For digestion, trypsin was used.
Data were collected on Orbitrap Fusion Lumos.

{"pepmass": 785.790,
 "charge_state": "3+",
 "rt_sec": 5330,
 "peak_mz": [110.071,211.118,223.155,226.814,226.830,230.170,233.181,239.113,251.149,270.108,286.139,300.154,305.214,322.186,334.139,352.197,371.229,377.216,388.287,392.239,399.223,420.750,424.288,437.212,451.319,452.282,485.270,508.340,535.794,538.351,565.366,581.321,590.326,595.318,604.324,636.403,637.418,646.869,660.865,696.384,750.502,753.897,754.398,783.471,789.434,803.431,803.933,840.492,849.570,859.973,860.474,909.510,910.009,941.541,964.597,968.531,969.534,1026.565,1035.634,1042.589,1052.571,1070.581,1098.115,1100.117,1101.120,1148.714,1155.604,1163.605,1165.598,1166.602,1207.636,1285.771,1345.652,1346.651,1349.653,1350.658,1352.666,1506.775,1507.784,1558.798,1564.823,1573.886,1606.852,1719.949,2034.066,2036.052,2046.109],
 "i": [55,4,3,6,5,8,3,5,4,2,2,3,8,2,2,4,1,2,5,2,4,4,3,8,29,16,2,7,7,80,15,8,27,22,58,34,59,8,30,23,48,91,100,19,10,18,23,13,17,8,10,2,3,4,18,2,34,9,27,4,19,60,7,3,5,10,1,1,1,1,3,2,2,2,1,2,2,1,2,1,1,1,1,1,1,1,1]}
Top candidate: [TMTpro]-FLAFGETHLADVLVSK[TMTpro]
Confidence: 0.99
Molecular formula: C98[13C]14H177N21[15N]4O29
Intensity explained: 86%
Bond coverage: 15 of 15
Order not shown by the fragments: none
Ion assignments: 754.398 b(11)^2+ 13C, 753.897 b(11)^2+, 538.351 y(2), 1070.581 b(7), 637.418 y(3), 604.324 b(8)^2+, 110.071 immonium H, 750.502 y(4), 969.534 b(6), 636.403 b(3), 660.865 b(9)^2+, 451.319 y(1), 1035.634 y(7), 803.933 b(12)^2+ 13C, 696.384 b(10)^2+, 595.318 b(8)-H2O^2+, 1052.571 b(7)-H2O, 783.471 b(4), 803.431 b(12)^2+, 964.597 y(6), 849.570 y(5), 452.282 b(1), 565.366 b(2), 840.492 b(5), 860.474 y(13)^2+, 1148.714 y(8), 305.214 whole tag, 859.973 b(13)^2+, 437.212 internal-HLAD, 239.113 internal-TH, 211.118 internal-TH-CO, 251.149 internal-HL, 1042.589 a(7), 941.541 a(6), 399.223 internal-LADV, 352.197 internal-THL, 223.155 internal-HL-CO, 424.288 a(1), 300.154 internal-LAD, 1207.636 b(8), 286.139 internal-ADV, 334.139 internal-FGE, 1285.771 y(9), 322.186 internal-HLA, 909.510 b(14)^2+, 1719.949 y(13), 1506.775 b(11)